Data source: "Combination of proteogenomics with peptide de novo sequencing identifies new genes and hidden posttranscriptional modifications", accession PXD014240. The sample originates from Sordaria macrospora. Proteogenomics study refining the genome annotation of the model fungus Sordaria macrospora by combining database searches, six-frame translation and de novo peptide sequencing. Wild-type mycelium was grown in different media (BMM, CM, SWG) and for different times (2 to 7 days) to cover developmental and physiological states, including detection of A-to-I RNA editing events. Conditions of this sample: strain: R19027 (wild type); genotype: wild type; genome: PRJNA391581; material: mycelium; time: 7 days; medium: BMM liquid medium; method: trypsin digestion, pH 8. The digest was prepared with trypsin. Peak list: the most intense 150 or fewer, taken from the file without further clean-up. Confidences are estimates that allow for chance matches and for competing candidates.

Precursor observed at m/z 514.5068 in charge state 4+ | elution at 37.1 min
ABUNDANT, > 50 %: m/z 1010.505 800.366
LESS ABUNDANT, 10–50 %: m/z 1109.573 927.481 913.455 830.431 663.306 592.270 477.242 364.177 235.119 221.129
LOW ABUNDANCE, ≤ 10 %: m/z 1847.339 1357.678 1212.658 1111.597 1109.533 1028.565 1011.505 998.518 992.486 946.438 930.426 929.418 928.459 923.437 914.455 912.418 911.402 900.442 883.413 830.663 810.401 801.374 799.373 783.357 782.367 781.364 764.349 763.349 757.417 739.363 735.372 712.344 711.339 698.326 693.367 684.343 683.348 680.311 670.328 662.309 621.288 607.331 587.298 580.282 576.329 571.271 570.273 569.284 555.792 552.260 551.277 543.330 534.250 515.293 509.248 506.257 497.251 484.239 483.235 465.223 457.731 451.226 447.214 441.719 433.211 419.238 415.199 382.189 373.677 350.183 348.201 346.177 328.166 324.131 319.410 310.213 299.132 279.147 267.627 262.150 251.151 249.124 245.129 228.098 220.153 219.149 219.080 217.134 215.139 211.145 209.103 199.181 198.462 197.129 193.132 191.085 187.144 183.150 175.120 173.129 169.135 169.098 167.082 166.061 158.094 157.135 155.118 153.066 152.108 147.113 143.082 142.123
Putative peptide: HPFTSQTFVPLHADSQSR
Certainty: 0.99
Modifications: none; Calculated monoisotopic mass: 2053.9970 Da; Matched intensity: 70%; Backbone bonds with an ion: 15 of 17; From protein: Ureidoglycolate hydrolase (SMACR_06275, A0A8S8ZWN3); Location: 123-140; Species: Sordaria macrospora; Precursor neutral mass: 2053.998 Da; Residues whose order the peaks leave open: H1-P2, S15-Q16
Interpreted peaks:
y9 1010.505
y7 800.366
y6 663.306
b2 235.119
y8 913.455
y4 477.242
y5 592.270
y10 1109.573
b3-H2O 364.177
FT-CO internal 221.129
FT internal 249.124
b7-H2O 781.364
b5-H2O 552.260
b6 698.326
PLH internal 348.201
b4-H2O 465.223
PL-CO internal 183.150
b6-H2O 680.311
b4 483.235
y9-H2O 992.486
b5 570.273
b3 382.189
b7 799.373
y12 1357.678
LH internal 251.151
y2-NH3 245.129
PFT internal 346.177
VP internal 197.129
HA internal 209.103
y1 175.120
HAD internal 324.131
y9 isotope 1011.505
b8-NH3 929.418
PL internal 211.145
VP-CO internal 169.135
PLHA internal 419.238
a6 670.328
y7 isotope 801.374
VPL internal 310.213
PFTS internal 433.211
b8 946.438
b7-H2O isotope 782.367
y8 isotope 914.455
PFT-H2O internal 328.166
y2 262.150
y1-NH3 158.094
b8-NH3 isotope 930.426
b5 isotope 571.271
b4 isotope 484.239